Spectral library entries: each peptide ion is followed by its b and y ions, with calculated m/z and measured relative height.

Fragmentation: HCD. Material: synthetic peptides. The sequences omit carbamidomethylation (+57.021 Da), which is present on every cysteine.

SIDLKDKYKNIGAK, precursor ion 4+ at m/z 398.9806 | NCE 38
138.09/3.00 y3 2+
147.11/37.99 y1
201.12/100.00 b2
218.15/14.00 y2
275.17/36.01 y3
315.70/1.00 y6 2+
316.15/5.00 b3
388.26/17.00 y4
397.23/2.00 y7 2+
426.59/2.00 y11 3+
459.26/2.00 b12 3+
461.28/7.00 y8 2+
464.93/2.00 y12 3+
502.30/20.00 y5
518.79/8.00 y9 2+
582.84/13.00 y10 2+
630.39/12.00 y6
639.38/2.00 y11 2+
793.46/12.00 y7
921.55/4.00 y8
1036.58/5.00 y9

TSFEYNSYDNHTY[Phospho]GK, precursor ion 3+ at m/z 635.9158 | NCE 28
147.11/10.00 y1
189.09/54.98 b2
204.13/20.00 y2
447.16/13.00 y3
465.20/9.00 b4
539.21/10.00 y8 2+
548.21/27.00 y4
582.72/52.00 y9 2+
639.74/56.01 y10 2+
685.27/11.00 y5
721.27/100.00 y11 2+
785.80/46.00 y12 2+
799.31/22.00 y6
859.33/64.99 y13 2+
902.85/10.00 y14 2+
914.34/27.00 y7
1077.40/22.00 y8
1164.44/25.00 y9
1278.48/10.00 y10

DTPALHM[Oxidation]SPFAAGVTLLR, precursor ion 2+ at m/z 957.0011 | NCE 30
175.12/23.00 y1
217.08/2.00 b2
288.20/5.00 y2
314.13/10.00 b3
385.17/48.00 b4
401.29/2.00 y3
498.26/18.99 b5
601.40/4.00 y5
635.31/38.99 b6
658.42/16.00 y6
708.38/46.00 y13 2+
729.46/17.00 y7
764.92/14.00 y14 2+
782.35/14.00 b7
800.50/11.00 y8
848.96/60.01 y16 2+
869.38/11.00 b8
899.49/18.01 y17 2+
947.57/7.00 y9
1044.62/99.02 y10
1131.65/100.00 y11
1255.58/1.00 b12
1278.69/31.01 y12
1415.75/20.00 y13

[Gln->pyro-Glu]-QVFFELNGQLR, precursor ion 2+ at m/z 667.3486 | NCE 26
175.12/13.00 y1
288.20/14.00 y2
350.71/2.00 y6 2+
358.18/49.00 b3
416.26/5.00 y3
473.28/39.99 y4
488.76/17.00 y8 2+
505.24/33.01 b4
562.30/11.00 y9 2+
587.33/81.01 y5
634.29/27.00 b5
700.41/100.00 y6
747.37/5.00 b6
829.45/85.01 y7
918.44/2.00 b8
976.52/20.00 y8
1123.59/2.00 y9

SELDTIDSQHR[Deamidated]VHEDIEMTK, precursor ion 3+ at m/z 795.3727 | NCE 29
147.11/5.00 y1
217.08/100.00 b2
248.16/4.00 y2
330.17/22.00 b3
379.20/10.00 y3
445.19/10.00 b4
508.24/3.00 y4
546.24/9.00 b5
551.27/4.00 y9 2+
621.33/9.00 y5
698.34/3.00 y11 2+
805.88/16.00 y13 2+
863.40/43.99 y14 2+
865.40/5.00 y7
919.94/18.99 y15 2+
970.46/24.00 y16 2+
1002.46/15.00 y8
1003.46/9.00 b17 2+
1027.98/36.01 y17 2+
1084.52/18.99 y18 2+
1101.52/12.00 y9

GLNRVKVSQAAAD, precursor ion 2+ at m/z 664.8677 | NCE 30
134.04/3.00 y1
171.11/10.00 b2
205.08/21.00 y2
276.12/7.00 y3
285.16/6.00 b3
347.16/14.00 y4
441.26/25.00 b4
475.21/4.00 y5
491.79/18.01 b9 2+
527.31/50.98 b10 2+
540.33/77.00 b5
562.25/9.00 y6
562.83/100.00 b11 2+
579.81/4.00 y11 2+
598.35/56.98 b12 2+
661.32/6.00 y7
668.42/42.99 b6
767.49/54.98 b7
789.41/5.00 y8
854.52/9.00 b8
982.58/26.00 b9
1124.65/7.00 b11

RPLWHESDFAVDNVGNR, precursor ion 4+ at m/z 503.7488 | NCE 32
175.12/11.00 y1
223.13/2.00 y4 2+
254.16/1.00 b2
289.16/4.00 y2
345.70/3.00 b5 2+
346.18/83.98 y3
367.25/2.00 b3
410.22/9.00 b6 2+
445.25/17.00 y4
453.73/8.00 b7 2+
511.25/100.00 b8 2+
553.32/5.00 b4
556.27/1.00 b14 3+
559.29/20.00 y5
584.78/66.99 b9 2+
597.28/2.00 y11 2+
620.30/79.00 b10 2+
669.83/6.00 b11 2+
674.32/27.00 y6
690.38/6.00 b5
727.35/18.01 b12 2+
773.39/2.00 y7
784.37/4.00 b13 2+
819.43/4.00 b6
1021.48/7.00 b8
1168.55/2.00 b9
1239.59/3.00 b10

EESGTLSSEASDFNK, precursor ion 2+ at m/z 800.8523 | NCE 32
147.11/6.00 y1
259.09/20.00 b2
261.16/18.99 y2
346.12/4.00 b3
403.15/3.00 b4
408.22/23.00 y3
504.19/4.00 b5
523.25/14.00 y4
610.28/28.00 y5
617.28/2.00 b6
681.32/32.01 y6
791.34/1.00 b8
810.36/18.01 y7
897.39/47.00 y8
984.43/100.00 y9
1097.51/41.99 y10
1198.56/12.00 y11
1255.58/15.00 y12
1342.61/23.00 y13

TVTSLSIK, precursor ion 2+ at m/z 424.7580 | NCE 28
147.11/4.00 y1
201.12/24.00 b2
260.20/5.00 y2
302.17/3.00 b3
347.23/7.00 y3
389.20/5.00 b4
460.31/4.00 y4
547.34/9.00 y5
648.39/100.00 y6
747.46/4.00 y7